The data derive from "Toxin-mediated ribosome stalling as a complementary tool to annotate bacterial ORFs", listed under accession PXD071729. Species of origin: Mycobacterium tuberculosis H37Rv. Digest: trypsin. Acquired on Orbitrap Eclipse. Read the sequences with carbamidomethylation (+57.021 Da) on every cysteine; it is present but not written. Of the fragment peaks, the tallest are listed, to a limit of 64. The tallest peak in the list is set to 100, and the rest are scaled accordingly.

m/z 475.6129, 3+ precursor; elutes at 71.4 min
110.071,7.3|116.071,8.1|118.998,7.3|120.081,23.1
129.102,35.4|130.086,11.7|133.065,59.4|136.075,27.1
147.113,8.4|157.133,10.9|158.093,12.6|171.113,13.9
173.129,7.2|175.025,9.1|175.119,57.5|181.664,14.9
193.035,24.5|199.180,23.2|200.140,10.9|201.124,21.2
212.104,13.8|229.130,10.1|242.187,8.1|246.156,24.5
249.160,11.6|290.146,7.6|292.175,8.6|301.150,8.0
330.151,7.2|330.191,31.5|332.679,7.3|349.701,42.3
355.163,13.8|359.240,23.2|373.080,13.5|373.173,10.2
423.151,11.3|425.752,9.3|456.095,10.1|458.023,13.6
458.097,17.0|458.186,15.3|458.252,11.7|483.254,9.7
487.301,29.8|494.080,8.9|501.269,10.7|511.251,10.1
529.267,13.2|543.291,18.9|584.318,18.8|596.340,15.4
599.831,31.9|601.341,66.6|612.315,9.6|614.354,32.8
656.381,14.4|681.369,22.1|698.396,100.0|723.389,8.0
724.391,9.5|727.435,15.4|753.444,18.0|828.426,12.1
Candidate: LKLDGSIPNQLAR (99%)
PTMs: none; Elemental formula: C62H109N19O19; Theoretical neutral mass: 1423.8147 Da; Matched intensity: 46%; Backbone bonds with an ion: 9 of 12; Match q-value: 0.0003; Taxon: Mycobacterium tuberculosis; Observed mass: 1423.817 Da
Labelled peaks:
175.12	y1
246.16	y2
359.24	y3
487.30	y4
601.34	y5
698.40	y6
349.70	y6(2+)
656.38	y12(2+)
242.19	b2
614.35	b6
727.44	b7
158.09	y1-17
229.13	y2-17
584.32	y5-17
681.37	y6-17
596.34	b6-18
173.13	internal SI-28
201.12	internal SI
212.10	internal PN
373.17	internal LDGS